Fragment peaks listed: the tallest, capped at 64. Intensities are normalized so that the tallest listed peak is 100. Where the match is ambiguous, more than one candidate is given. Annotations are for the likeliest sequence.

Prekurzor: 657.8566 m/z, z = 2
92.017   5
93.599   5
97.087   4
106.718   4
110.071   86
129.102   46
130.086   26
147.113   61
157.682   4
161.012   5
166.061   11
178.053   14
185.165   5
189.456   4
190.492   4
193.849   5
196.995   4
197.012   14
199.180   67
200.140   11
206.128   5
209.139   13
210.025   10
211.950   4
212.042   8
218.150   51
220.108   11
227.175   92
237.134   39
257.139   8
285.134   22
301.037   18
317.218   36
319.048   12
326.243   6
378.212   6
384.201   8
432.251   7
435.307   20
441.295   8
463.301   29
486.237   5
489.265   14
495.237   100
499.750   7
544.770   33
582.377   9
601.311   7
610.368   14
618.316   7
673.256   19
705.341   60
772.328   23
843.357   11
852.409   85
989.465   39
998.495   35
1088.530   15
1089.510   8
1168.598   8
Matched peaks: y1 (147.11), y2 (218.15), y3 (317.22), y4 (432.25), y5 (489.27), y6 (618.32), y7 (705.34), y8 (852.41), y9 (989.47), y9^2 (495.24), y10 (1088.53), y10^2 (544.77), y11^2 (601.31), b2 (227.18), b3 (326.24), b4 (463.30), b5 (610.37), b9 (998.50), b9^2 (499.75), b11 (1168.60), y1-18 (129.10), y1-17 (130.09), y2-18 (200.14), y9-18^2 (486.24), a2 (199.18), a4 (435.31), a5 (582.38), internal VH-28 (209.14), internal VH (237.13), internal HF-28 (257.14), internal HF (285.13), internal VHF (384.20), immonium H (110.07)
Proposed sequence: LLVHFSEGDVAK 99%
Formula: C60H95N15O18 | Theoretical neutral mass: 1313.6980 Da | Precursor mass error: +0.5 ppm | Matched intensity: 82% | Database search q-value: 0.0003 | Source protein: Large ribosomal subunit protein bL25 beta domain-containing protein (CHLRE_02g081450v5, A0A2K3E0K7) | Stretches of unproven order: none

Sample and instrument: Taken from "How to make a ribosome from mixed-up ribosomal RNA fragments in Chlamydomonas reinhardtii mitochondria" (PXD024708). Sample: Chlamydomonas reinhardtii. Peptides were produced with trypsin as the protease. The instrument in this experiment was Q Exactive.